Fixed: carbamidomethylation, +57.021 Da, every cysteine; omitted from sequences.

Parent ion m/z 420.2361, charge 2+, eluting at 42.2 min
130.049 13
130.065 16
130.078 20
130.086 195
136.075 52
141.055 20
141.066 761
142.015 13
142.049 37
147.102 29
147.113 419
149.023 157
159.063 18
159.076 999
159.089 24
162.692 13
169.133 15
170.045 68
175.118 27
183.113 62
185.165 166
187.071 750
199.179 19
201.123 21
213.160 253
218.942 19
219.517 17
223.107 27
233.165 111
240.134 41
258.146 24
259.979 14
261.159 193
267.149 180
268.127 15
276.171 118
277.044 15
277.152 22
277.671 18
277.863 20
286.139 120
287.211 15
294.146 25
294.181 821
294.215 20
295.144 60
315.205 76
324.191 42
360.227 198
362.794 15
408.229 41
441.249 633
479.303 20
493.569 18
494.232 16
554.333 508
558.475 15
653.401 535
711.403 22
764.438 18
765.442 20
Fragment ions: 147.113 = y1; 294.181 = y2; 441.249 = y3; 554.333 = y4; 277.671 = y4++; 653.401 = y5; 187.071 = b2; 286.139 = b3; 130.086 = y1-NH3; 276.171 = y2-H2O; 277.152 = y2-NH3; 764.438 = y6-H2O; 268.127 = b3-H2O; 159.076 = a2; 258.146 = a3; 185.165 = int(VL-CO); 213.160 = int(VL); 233.165 = int(LF-CO); 261.159 = int(LF); 267.149 = int(FF-CO); 295.144 = int(FF); 360.227 = int(VLF); 408.229 = int(LFF)
Candidates, best first:
1) GEVLFFK | confident, 99%
Modified residues: none
Molecular formula: C42H62N8O10
Calculated monoisotopic mass: 838.4589 Da
Explained intensity: 78%
Bond coverage: 5 of 6
Observed mass: 838.458 Da
Residues the ladder does not order: G1-E2

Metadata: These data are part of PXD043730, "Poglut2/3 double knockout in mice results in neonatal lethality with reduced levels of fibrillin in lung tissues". Organism: Mus musculus. Protein cleavage by trypsin. How were the spectra acquired? On Q Exactive, using HCD.